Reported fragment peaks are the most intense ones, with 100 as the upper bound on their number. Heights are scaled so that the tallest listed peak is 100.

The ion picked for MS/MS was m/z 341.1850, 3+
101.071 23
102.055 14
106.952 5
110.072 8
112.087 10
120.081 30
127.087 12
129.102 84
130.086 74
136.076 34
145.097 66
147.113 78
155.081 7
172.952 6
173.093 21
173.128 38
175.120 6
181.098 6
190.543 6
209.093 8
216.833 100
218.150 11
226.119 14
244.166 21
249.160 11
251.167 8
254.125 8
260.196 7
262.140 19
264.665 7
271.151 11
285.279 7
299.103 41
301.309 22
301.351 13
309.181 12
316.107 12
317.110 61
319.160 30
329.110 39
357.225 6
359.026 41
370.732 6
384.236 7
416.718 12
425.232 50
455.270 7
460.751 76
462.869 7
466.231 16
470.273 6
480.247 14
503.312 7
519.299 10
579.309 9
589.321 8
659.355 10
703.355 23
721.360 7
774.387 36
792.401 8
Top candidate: TANRLFGDK
How sure: high, 99%
Modifications: none | Calculated mass: 1020.5352 Da | Error: -2.0 ppm | Neutral mass: 1020.533 Da | Order not shown by the fragments: N3-R4
Interpreted peaks:
mz,ion
147.113,y1 +K
262.140,y2 +D
319.160,y3 +G
466.231,y4 +F
579.309,y5 +L
425.232,y7++ +NR
460.751,y8++ +A
173.093,b2 +TA
129.102,y1-H2O
130.086,y1-NH3
416.718,y7-NH3++
155.081,b2-H2O
145.097,a2
384.236,NRL internal
455.270,ANRL internal
112.087,immonium R-NH3
120.081,immonium F

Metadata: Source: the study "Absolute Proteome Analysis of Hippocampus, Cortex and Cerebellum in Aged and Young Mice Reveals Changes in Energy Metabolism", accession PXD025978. The material is from Mus musculus. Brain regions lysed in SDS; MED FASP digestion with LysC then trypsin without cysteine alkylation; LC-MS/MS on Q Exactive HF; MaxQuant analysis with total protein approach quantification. Recorded for this sample: strain: C57BL/10J; extract: SDS lysate, MED FASP LysC and trypsin digest. The protease here was trypsin. For these measurements the instrument was Q Exactive HF and fragmentation was done by HCD.